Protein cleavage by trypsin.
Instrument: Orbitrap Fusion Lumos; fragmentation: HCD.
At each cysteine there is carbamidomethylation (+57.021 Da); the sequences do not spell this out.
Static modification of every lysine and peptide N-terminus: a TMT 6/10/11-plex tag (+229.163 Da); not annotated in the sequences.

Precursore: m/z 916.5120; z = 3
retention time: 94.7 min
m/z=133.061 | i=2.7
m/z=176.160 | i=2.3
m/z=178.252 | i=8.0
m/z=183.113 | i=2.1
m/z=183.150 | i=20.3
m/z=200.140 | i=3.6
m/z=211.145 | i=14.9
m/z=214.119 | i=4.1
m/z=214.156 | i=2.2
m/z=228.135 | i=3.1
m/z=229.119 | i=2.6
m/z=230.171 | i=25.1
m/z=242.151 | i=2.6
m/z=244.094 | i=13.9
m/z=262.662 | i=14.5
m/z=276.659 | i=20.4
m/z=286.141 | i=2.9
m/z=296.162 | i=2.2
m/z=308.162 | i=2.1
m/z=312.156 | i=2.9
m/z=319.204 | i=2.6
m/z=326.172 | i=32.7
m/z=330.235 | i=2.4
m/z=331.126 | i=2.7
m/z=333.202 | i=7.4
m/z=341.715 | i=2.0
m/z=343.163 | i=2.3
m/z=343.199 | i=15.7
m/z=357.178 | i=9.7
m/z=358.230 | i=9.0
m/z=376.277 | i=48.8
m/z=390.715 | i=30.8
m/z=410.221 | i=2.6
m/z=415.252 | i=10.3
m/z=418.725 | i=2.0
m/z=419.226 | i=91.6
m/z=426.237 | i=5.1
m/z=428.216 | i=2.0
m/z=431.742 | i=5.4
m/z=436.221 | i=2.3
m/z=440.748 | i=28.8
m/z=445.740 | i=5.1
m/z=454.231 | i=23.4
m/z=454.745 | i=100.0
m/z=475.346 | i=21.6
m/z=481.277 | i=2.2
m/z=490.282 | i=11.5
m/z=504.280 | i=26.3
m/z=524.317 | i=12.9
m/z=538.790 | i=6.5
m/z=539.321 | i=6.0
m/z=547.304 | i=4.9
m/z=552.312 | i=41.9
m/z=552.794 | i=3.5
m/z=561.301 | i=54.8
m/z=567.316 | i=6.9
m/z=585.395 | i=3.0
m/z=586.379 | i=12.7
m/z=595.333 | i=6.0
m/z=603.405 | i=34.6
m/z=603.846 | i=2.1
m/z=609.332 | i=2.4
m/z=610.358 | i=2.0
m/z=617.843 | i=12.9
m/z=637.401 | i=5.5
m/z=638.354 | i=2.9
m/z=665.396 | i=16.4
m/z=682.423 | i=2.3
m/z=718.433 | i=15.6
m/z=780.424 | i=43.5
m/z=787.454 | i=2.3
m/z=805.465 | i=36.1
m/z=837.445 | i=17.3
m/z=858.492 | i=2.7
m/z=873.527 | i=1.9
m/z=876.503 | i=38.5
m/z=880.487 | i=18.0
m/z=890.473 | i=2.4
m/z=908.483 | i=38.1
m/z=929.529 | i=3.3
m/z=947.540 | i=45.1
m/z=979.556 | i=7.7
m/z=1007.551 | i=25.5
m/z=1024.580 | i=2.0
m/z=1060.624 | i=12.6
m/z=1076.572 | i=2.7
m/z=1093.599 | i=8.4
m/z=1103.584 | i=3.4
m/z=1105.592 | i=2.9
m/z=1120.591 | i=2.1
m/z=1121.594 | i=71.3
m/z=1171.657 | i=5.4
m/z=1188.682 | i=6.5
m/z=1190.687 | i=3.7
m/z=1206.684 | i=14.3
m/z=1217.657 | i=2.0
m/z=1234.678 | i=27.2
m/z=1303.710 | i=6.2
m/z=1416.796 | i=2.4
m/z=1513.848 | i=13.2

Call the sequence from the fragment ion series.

The neutral mass of the precursor (m/z 916.5120, 3+) is 2746.514 Da.

y-ion ladder, read starting at the C-terminus, from H2O plus a proton (19.018):
y1 376.277: +357.259 = K(+229.16)
y2 475.346: +99.069 = V
y3 603.405: +128.059 = Q
y4 718.433: +115.028 = D
y5 805.465: +87.032 = S
y6 876.503: +71.038 = A
y7 947.540: +71.037 = A
y8 1060.624: +113.084 = L/I
y9 1188.682: +128.058 = Q
y10 1303.710: +115.028 = D
y11 1416.796: +113.086 = L/I
y12 1513.848: +97.052 = P
MH+ - last y ion: 1233.67 = unidentified residues

b series, read from the N-terminus, beginning at a proton (1.007):
b1 358.230: +357.223 = Q with the terminal +229.16
b2 415.252: +57.022 = G
b3 552.312: +137.060 = H
b4 665.396: +113.084 = L/I
b5 780.424: +115.028 = D
b6 837.445: +57.021 = G
b7 908.483: +71.038 = A
b8 1007.551: +99.068 = V
b9 1121.594: +114.043 = N
b10 1234.678: +113.084 = L/I

The peptide matched here is QGHLDGAVNIPLDQLAASDQVK; its mass is calculated as 2746.502 Da. The masses do not tell L from I, so that choice is not read from the ladders.

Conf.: firm, 99%
Peak labels:
- 183.150: internal IP-28
- 200.140: internal NI-28
- 211.145: internal IP
- 214.119: internal VN
- 214.156: internal QL-28
- 228.135: internal NI
- 229.119: internal LD
- 230.171: tag ion
- 242.151: internal QL
- 244.094: internal DQ
- 276.659: b3^2
- 286.141: internal LDG
- 326.172: internal PLD
- 330.235: a1
- 331.126: internal SDQ
- 333.202: b4^2
- 343.163: internal DQV
- 343.199: internal LAAS
- 357.178: internal LDQ
- 358.230: b1
- 376.277: y1
- 390.715: b5^2
- 410.221: b6-18^2
- 415.252: b2
- 419.226: b6^2
- 428.216: internal DQLA
- 445.740: b7-18^2
- 454.231: internal PLDQ
- 454.745: b7^2
- 475.346: y2
- 504.280: b8^2
- 524.317: a3
- 552.312: b3
- 561.301: b9^2
- 567.316: internal PLDQL
- 585.395: y3-18
- 586.379: y3-17
- 603.405: y3
- 609.332: b10-17^2
- 617.843: b10^2
- 637.401: a4
- 638.354: internal PLDQLA
- 665.396: b4
- 718.433: y4
- 780.424: b5
- 787.454: y5-18
- 805.465: y5
- 837.445: b6
- 858.492: y6-18
- 876.503: y6
- 880.487: a7
- 890.473: b7-18
- 908.483: b7
- 929.529: y7-18
- 947.540: y7
- 979.556: a8
- 1007.551: b8
- 1060.624: y8
- 1093.599: a9
- 1103.584: b9-18
- 1121.594: b9
- 1171.657: y9-17
- 1188.682: y9
- 1206.684: a10
- 1217.657: b10-17
- 1234.678: b10
- 1303.710: y10
- 1416.796: y11
- 1513.848: y12